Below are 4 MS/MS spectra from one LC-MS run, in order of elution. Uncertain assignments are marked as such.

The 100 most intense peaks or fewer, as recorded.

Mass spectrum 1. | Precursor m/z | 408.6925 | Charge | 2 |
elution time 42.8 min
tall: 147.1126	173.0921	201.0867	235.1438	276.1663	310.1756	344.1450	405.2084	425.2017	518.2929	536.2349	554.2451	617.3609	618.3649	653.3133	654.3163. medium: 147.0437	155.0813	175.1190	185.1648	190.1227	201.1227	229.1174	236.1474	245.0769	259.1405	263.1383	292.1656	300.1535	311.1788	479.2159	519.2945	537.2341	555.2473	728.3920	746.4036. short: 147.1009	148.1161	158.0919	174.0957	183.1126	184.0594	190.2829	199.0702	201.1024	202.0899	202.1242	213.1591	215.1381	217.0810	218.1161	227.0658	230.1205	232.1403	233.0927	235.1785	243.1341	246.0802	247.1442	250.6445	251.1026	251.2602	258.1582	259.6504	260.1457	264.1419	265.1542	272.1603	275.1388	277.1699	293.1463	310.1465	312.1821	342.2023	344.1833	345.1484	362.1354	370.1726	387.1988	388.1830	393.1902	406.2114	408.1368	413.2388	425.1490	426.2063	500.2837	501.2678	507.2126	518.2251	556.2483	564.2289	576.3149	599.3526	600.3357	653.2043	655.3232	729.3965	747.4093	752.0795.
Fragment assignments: none made
Candidate peptides: unassigned
Precursor neutral mass: 815.370 Da

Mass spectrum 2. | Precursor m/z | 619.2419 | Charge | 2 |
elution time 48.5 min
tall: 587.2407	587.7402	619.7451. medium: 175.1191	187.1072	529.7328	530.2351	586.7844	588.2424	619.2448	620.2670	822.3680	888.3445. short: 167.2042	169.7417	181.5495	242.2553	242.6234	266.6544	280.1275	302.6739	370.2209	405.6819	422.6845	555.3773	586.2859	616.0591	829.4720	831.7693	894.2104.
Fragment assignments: none made
Candidate peptides: unidentified
Precursor neutral mass: 1236.469 Da

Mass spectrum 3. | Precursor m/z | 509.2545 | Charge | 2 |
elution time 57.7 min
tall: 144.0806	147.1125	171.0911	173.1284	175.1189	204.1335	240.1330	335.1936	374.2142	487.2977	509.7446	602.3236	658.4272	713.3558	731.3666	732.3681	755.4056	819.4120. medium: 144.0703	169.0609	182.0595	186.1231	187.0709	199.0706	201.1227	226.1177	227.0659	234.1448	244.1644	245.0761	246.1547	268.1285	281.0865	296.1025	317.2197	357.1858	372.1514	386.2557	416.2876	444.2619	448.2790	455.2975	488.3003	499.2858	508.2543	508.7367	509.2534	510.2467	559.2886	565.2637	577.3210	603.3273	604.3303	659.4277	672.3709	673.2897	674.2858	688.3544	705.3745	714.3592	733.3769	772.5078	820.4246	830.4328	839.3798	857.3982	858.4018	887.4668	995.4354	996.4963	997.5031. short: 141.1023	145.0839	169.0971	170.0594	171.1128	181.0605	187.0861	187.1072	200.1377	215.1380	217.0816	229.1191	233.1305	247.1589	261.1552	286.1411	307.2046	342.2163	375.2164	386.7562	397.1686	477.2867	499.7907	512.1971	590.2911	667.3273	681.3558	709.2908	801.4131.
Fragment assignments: 175.1189 y1; 246.1547 y2; 374.2142 y3; 487.2977 y4; 602.3236 y5; 731.3666 y6; 830.4328 y7; 187.0709 b2; 286.1411 b3; 357.1858 y3-NH3; 713.3558 y6-H2O; 169.0609 b2-H2O; 268.1285 b3-H2O; 397.1686 b4-H2O; 512.1971 b5-H2O; 247.1589 y2+i; 375.2164 y3+i; 488.3003 y4+i; 603.3273 y5+i; 604.3303 y5+2i; 714.3592 y6-H2O+i; 732.3681 y6+i; 733.3769 y6+2i
Candidate peptides: {"EGVEDLQAR selected as M+1": 0.90}
Mods: none; Molecular formula: C41H69N13O17; Precursor neutral mass: 1016.494 Da (M+1 peak)

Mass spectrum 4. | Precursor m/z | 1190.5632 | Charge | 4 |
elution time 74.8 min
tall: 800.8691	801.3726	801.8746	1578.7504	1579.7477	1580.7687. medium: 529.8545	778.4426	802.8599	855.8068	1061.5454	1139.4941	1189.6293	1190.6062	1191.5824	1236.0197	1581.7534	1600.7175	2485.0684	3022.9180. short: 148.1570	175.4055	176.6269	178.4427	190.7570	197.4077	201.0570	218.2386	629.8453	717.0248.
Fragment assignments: none made
Candidate peptides: unassigned
Precursor neutral mass: 4758.224 Da

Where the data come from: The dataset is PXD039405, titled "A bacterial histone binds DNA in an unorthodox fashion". Digestion was done with trypsin. The spectra were recorded with HCD fragmentation.